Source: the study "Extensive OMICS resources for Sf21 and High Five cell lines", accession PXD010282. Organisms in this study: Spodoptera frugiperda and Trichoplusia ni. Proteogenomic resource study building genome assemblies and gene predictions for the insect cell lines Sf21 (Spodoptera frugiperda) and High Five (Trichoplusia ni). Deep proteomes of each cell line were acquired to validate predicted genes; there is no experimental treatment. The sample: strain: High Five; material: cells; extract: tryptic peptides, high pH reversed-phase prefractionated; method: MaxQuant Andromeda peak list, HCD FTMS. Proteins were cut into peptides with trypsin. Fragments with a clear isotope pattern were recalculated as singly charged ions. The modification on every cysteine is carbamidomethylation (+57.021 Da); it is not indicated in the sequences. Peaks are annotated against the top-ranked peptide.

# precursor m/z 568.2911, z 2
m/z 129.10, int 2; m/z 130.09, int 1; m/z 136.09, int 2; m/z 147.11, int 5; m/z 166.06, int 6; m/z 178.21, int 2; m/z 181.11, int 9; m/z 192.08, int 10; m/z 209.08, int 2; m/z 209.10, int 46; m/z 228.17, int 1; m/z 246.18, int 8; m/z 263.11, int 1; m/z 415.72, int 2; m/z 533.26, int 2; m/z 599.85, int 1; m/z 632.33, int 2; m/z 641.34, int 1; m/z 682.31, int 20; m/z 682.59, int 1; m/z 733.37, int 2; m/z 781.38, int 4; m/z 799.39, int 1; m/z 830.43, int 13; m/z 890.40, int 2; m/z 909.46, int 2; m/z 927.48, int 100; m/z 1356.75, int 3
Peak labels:
m/z 129.10: y1-H2O
m/z 130.09: y1-NH3
m/z 147.11: y1
m/z 181.11: a2
m/z 209.10: b2
m/z 228.17: y2-H2O
m/z 246.18: y2
m/z 415.72: y8²⁺
m/z 533.26: y5
m/z 632.33: y6
m/z 733.37: y7
m/z 830.43: y8
m/z 890.40: b9
m/z 909.46: y9-H2O
m/z 927.48: y9
Possible sequences:
1. AHPPTVGDDVK (confidence 99%)
Mods: none
Chemical formula: C49H78N14O17
Theoretical neutral mass: 1134.5669 Da
Precursor mass error: +0.6 ppm
Share of listed intensity explained: 78%
Species: Trichoplusia ni
Observed mass: 1134.568 Da